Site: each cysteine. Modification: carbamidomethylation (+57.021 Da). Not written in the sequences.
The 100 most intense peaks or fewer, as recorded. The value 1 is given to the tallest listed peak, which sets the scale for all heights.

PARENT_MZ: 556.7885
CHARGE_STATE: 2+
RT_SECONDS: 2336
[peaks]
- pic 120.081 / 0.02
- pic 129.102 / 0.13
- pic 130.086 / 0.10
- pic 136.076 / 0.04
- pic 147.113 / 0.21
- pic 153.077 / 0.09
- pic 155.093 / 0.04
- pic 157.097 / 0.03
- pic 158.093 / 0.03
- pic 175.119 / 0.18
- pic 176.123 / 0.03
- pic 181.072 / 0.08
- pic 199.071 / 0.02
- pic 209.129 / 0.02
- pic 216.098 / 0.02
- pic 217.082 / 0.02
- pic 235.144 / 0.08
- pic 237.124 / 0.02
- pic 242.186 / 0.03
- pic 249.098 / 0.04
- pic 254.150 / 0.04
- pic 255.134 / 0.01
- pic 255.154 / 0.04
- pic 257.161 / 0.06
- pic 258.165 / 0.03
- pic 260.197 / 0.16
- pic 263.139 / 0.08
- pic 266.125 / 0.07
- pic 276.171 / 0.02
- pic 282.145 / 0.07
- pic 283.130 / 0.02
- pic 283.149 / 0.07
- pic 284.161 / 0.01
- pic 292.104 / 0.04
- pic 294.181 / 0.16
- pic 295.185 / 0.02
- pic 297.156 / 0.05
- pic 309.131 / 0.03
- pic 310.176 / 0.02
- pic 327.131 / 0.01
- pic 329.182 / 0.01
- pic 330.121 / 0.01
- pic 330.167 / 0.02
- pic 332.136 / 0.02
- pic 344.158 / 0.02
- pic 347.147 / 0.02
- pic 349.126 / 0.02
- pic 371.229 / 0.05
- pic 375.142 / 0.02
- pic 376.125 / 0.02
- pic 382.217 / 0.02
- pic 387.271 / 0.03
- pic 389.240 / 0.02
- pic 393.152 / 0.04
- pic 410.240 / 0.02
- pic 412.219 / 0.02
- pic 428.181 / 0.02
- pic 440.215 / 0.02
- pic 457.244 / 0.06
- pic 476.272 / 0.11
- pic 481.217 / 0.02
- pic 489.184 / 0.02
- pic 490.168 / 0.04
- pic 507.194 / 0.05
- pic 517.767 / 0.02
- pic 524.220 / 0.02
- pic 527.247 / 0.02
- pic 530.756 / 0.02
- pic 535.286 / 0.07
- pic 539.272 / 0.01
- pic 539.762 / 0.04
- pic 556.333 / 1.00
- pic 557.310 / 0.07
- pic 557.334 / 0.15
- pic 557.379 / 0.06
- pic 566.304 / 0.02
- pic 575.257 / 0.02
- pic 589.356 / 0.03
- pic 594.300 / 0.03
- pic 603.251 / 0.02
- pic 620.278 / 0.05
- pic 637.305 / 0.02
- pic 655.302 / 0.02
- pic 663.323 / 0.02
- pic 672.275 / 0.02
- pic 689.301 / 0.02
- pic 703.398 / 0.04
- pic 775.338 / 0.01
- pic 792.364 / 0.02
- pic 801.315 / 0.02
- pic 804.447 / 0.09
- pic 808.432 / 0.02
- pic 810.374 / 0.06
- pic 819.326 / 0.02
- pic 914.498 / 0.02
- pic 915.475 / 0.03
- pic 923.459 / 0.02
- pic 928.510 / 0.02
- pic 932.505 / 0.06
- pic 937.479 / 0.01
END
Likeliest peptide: [+43.0058]-HQTNISELK (very strong, 99%)
Modifications: carbamylation on the N-terminus; Formula: C46H77N15O17; Calculated monoisotopic mass: 1111.5622 Da; Error: +0.2 ppm; Matched intensity: 31%; Protein: Band 4.1-like protein 3 (EPB41L3, Q9Y2J2); Organism: Homo sapiens; Observed mass: 1111.562 Da; Order not shown by the fragments: none
Peaks accounted for: 147.11 -> y1; 260.20 -> y2; 389.24 -> y3; 476.27 -> y4; 589.36 -> y5; 703.40 -> y6; 804.45 -> y7; 932.51 -> y8; 181.07 -> b1; 309.13 -> b2; 524.22 -> b4; 637.31 -> b5; 129.10 -> y1-18; 130.09 -> y1-17; 242.19 -> y2-18; 371.23 -> y3-18; 914.50 -> y8-18; 915.48 -> y8-17; 292.10 -> b2-17; 393.15 -> b3-17; 507.19 -> b4-17; 620.28 -> b5-17; 153.08 -> a1; 329.18 -> TNI internal; 330.17 -> ISE internal; 344.16 -> QTN internal; 457.24 -> QTNI internal

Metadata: The sample was sourced from Homo sapiens. Proteolysis: trypsin. Fragmented by HCD.